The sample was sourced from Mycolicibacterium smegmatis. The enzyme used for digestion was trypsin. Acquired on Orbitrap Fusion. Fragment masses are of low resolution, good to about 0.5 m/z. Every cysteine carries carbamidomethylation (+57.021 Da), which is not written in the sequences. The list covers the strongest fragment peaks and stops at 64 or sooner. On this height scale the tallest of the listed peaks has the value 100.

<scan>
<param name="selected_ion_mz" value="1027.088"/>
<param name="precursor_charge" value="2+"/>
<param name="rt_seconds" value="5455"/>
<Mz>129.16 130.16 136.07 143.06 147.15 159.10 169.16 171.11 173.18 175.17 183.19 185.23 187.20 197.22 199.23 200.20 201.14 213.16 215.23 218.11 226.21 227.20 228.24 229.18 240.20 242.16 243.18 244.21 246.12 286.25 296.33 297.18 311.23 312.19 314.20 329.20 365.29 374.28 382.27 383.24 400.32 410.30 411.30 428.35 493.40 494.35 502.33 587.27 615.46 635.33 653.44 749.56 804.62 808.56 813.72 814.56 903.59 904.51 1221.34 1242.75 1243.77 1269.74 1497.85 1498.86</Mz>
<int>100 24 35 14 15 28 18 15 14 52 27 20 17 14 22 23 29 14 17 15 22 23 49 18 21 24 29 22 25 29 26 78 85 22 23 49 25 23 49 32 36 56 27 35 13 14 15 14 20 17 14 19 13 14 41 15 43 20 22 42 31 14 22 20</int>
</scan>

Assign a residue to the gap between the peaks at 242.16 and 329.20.
Taking the difference yields 87.04, in agreement with serine (S), residue mass 87.03.

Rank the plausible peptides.
AGLSVKPGTPLEPYLEILR
Match confidence: near certain, 99%

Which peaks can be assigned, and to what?
129.16 is b(2), 136.07 is imm Y, 175.17 is y(1), 242.16 is b(3), 311.23 is b(4)-H2O, 329.20 is b(4), 400.32 is a(5), 410.30 is b(5)-H2O, 428.35 is b(5), 653.44 is b(7), 749.56 is y(13)^2, 804.62 is y(14)-H2O^2, 813.72 is y(14)^2, 903.59 is y(7), 904.51 is y(7) M+1, 1242.75 is y(10), 1243.77 is y(10) M+1, 1497.85 is y(13), 1498.86 is y(13) M+1